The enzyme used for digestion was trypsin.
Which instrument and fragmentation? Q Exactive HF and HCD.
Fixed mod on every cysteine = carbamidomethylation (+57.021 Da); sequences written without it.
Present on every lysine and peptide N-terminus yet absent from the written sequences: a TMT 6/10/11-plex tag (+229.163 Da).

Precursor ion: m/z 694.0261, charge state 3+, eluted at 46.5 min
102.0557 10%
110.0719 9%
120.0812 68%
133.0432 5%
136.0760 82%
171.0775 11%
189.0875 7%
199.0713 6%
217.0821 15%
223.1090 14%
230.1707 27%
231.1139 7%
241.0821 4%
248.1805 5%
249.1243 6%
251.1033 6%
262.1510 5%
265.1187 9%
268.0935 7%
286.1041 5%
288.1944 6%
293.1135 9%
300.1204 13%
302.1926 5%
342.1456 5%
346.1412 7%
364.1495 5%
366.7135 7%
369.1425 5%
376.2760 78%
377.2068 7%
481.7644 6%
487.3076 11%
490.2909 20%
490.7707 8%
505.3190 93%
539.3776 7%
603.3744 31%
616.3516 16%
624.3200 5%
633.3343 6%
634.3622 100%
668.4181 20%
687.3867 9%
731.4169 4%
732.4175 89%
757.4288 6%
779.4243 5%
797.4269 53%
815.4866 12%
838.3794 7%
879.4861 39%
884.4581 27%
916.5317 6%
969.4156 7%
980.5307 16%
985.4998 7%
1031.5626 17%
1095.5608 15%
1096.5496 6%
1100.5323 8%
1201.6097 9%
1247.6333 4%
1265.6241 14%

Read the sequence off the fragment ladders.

The precursor has m/z 694.0261 and charge 3+, which gives a neutral mass of 2079.056 Da.

y ladder (C-terminus first), start = water + proton (19.018):
y1 376.2760: +357.2582 = K(+229.16)
y2 505.3190: +129.0430 = E
y3 634.3622: +129.0432 = E
y4 797.4269: +163.0647 = Y
y5 884.4581: +87.0312 = S
y6 985.4998: +101.0417 = T
y7 1100.5323: +115.0325 = D
Difference between MH+ and the last y ion: 979.53 = a gap (residues unknown)

Reading from the N-terminal end, the b series starts at a proton (1.007):
b1 377.2068: +376.1995 = M(+15.99) with the terminal +229.16
b2 490.2909: +113.0841 = L/I
b3 603.3744: +113.0835 = L/I
b4 732.4175: +129.0431 = E
b5 879.4861: +147.0686 = F
b6 980.5307: +101.0446 = T
b7 1095.5608: +115.0301 = D

The matching sequence is M(+15.99)LLEFTDTSYEEK, which has a calculated mass of 2079.049 Da. The steps do not tell L from I, so the letters chosen there are not shown by the ladders.

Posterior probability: 0.99
Fragment assignments: y1 376.2760 | y2 505.3190 | y3 634.3622 | y4 797.4269 | y5 884.4581 | y6 985.4998 | y7 1100.5323 | b1 377.2068 | b2 490.2909 | b3 603.3744 | b4 732.4175 | b5 879.4861 | b6 980.5307 | b7 1095.5608 | y2-H2O 487.3076 | y3-H2O 616.3516 | b3-CH4SO 539.3776 | b4-CH4SO 668.4181 | b5-CH4SO 815.4866 | b6-CH4SO 916.5317 | b7-CH4SO 1031.5626 | b9-H2O 1265.6241 | int. TS-H2O 171.0775 | int. TS 189.0875 | int. TD-H2O 199.0713 | int. TD 217.0821 | int. SY-CO 223.1090 | int. FT-H2O 231.1139 | int. FT 249.1243 | int. SY 251.1033 | int. YE-CO 265.1187 | int. YE 293.1135 | int. FTD-H2O 346.1412 | int. FTD 364.1495 | imm. E 102.0557 | imm. F 120.0812 | imm. Y 136.0760 | intact tag 230.1707